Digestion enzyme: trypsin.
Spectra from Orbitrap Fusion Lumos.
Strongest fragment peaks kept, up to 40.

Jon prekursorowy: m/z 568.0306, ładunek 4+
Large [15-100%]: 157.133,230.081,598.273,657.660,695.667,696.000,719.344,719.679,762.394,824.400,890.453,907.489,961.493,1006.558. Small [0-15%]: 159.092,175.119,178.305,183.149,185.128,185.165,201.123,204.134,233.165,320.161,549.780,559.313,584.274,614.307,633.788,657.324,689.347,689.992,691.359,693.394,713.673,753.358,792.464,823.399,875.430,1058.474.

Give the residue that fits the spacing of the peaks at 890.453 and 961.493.
That is a gap of 71.040, so it matches alanine (A) (residue mass 71.037).

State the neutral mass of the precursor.
2268.093 Da. Working: subtract the proton mass 1.00728 from the m/z, then multiply by 4.

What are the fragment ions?
y1 +R 175.119; y5 691.359; y6 +A 762.394; y7 +Q 890.453; y8 +A 961.493; y9++ +H 549.780; y10++ +E 614.307; y16+++ 657.324; y17+++ +D 695.667; y18+++ +A 719.344; b2 +LA 185.128; a2 157.133; y16+++ isotope 657.660; y17+++ isotope 696.000; y18+++ isotope 719.679

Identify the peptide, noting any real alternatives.
LADELRSEQEHAQAQEKMR 0.99

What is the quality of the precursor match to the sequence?
The calculated value is m/z 568.0302, and the resulting error is +0.7 ppm.